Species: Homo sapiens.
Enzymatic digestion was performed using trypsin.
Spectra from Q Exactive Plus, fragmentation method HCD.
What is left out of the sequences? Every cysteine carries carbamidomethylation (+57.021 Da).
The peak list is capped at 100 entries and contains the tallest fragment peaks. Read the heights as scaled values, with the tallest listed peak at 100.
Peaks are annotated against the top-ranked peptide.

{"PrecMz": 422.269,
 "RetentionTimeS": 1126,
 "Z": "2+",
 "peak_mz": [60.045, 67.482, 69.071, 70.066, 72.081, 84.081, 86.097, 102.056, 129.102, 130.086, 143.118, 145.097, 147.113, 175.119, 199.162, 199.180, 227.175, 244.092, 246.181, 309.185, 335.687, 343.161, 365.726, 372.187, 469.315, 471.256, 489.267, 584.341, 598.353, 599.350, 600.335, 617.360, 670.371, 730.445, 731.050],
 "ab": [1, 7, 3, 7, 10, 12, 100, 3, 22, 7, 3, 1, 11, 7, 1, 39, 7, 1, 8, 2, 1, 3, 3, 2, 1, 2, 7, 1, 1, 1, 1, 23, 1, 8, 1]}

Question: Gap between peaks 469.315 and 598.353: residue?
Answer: A residue mass of 129.043, that of glutamate (E), matches the observed gap of 129.038.

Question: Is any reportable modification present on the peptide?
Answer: No, nothing to report.

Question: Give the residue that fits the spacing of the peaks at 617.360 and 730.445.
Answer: The gap equals 113.085 and corresponds to leucine or isoleucine (L/I), which has a residue mass of 113.084.

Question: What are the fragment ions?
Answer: {"147.113": "y1 +K", "246.181": "y2 +V", "489.267": "y4 +NE", "617.360": "y5 +K", "309.185": "y5^2", "730.445": "y6 +I", "365.726": "y6^2", "227.175": "b2 +II", "469.315": "b4 +KN", "598.353": "b5 +E", "129.102": "y1-H2O", "130.086": "y1-NH3", "471.256": "y4-H2O", "599.350": "y5-H2O", "600.335": "y5-NH3", "199.180": "a2", "244.092": "int(NE)", "343.161": "int(NEV)", "372.187": "int(KNE)", "72.081": "imm(V)", "84.081": "imm(K-NH3)", "86.097": "imm(L/I)", "102.056": "imm(E)"}

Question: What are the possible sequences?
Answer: IIKNEVK
Confidence: secure

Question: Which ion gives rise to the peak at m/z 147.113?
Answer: m/z 147.113 = y1; the last residue (K), charge 1+.

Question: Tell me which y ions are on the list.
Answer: y1, y2, y4, y5 and y6.